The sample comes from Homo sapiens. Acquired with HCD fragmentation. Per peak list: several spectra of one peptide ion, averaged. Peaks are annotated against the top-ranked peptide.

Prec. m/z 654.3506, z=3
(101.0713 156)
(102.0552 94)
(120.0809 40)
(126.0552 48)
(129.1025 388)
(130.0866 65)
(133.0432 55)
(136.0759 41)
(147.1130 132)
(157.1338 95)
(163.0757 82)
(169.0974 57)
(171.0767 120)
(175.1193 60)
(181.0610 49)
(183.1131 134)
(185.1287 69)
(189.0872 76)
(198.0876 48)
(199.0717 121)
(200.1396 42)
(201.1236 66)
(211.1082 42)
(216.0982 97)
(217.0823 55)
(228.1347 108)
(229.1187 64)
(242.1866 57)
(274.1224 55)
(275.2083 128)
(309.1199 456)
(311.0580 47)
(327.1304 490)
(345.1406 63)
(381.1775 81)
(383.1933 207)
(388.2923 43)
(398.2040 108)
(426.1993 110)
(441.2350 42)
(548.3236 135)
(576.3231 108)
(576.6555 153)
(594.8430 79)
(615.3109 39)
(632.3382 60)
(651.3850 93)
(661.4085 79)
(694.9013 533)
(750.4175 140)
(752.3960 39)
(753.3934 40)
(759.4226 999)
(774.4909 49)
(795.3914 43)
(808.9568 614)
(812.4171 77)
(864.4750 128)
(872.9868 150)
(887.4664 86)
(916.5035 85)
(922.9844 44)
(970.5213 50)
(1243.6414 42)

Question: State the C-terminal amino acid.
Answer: K = lysine.

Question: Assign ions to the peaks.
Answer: 101.0713 immonium Q, 102.0552 a(1)+, 129.1025 y(1)-H2O+, 130.0866 y(1)-NH3+, 133.0432 immonium C(cam), 147.1130 y(1)+, 183.1131 int SL-H2O, 189.0872 a(2)+, 198.0876 int SQ-H2O, 199.0717 b(2)-H2O+, 200.1396 int QV-CO, 201.1236 int SL, 211.1082 int VE-H2O, 216.0982 int SQ, 217.0823 b(2)+, 228.1347 int QV, 229.1187 int VE, 242.1866 int LK, 274.1224 int IC[Carbamidomethyl], 275.2083 y(2)+, 327.1304 b(3)-H2O+, 345.1406 b(3)+, 388.2923 y(3)+, 426.1993 b(4)-H2O+, 548.3236 y(4)+, 594.8430 y(9)++, 651.3850 y(10)++, 661.4085 y(5)+, 694.9013 y(11)++, 750.4175 y(12)-H2O++, 759.4226 y(12)++, 774.4909 y(6)+, 808.9568 y(13)++, 864.4750 y(14)-NH3++, 872.9868 y(14)++, 916.5035 y(15)++

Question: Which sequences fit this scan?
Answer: ESQVESLREELIC[Carbamidomethyl]LKK, very strong

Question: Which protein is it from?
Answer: Keratin, type I cuticular Ha4 (KRT34, O76011), residues 177 to 192.

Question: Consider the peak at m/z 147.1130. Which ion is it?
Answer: The ion observed at m/z 147.1130 is y(1)+. It represents the last residue (K), charge 1+.

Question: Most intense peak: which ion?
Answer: You are looking at y(12)++ at m/z 759.4226, which corresponds to the last 12 residues (ESLREELICLKK), charge 2+.